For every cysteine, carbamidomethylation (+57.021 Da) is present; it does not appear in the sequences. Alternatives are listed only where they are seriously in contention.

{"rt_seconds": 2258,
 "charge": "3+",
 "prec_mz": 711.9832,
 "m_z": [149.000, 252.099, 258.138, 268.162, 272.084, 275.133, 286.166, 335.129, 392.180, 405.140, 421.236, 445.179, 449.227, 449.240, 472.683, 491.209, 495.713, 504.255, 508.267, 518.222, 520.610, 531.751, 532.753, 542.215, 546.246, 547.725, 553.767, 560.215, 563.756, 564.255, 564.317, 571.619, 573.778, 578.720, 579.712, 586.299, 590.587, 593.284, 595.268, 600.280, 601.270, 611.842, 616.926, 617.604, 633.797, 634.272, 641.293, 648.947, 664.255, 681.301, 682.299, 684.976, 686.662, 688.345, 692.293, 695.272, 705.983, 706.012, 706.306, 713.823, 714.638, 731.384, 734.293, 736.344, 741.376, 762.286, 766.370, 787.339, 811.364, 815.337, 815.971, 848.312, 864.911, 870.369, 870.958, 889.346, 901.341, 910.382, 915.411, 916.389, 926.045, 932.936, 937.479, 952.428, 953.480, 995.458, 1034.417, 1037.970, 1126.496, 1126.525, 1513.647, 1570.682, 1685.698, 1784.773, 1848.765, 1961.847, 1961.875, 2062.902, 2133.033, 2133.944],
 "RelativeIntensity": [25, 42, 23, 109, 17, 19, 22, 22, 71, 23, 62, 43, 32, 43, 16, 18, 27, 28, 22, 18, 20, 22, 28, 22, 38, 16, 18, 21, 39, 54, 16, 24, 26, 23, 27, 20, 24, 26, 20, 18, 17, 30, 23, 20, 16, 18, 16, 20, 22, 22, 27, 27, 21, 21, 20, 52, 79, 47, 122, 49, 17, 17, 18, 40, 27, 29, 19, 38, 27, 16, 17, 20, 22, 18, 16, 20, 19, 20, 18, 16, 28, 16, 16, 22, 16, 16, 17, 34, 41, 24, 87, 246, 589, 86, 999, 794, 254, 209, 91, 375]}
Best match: ATLYDGSYHPVDSSEM[+15.9949]AFK (0.99)
Mods: oxidation on M16
Chemical formula: C94H136N22O33S
Error: -3.9 ppm
Bonds covered: 9 of 18
Observed mass: 2132.928 Da
Order not shown by the fragments: Y8-H9, P10-S14, E15-K19
Annotated peaks: 1848.77: y16 | 1961.85: y17 | 1685.70: y15 | 2133.94: prec | 1570.68: y14 | 2062.90: y18 | 706.31: prec-17^3+ | 268.16: b3-18 | 1513.65: y13 | 1784.77: y16-64 | 705.98: prec-18^3+ | 392.18: internal-LYD | 564.26: b5 | 713.82: y12^2+ | 445.18: internal-GSYH | 449.24: b4 | 1126.50: y10 | 563.76: y10^2+ | 546.25: b5-18 | 495.71: b9-18^2+ | 616.93: y16^3+ | 916.39: y16-17^2+ | 641.29: y5

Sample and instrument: Proteins were digested with trypsin.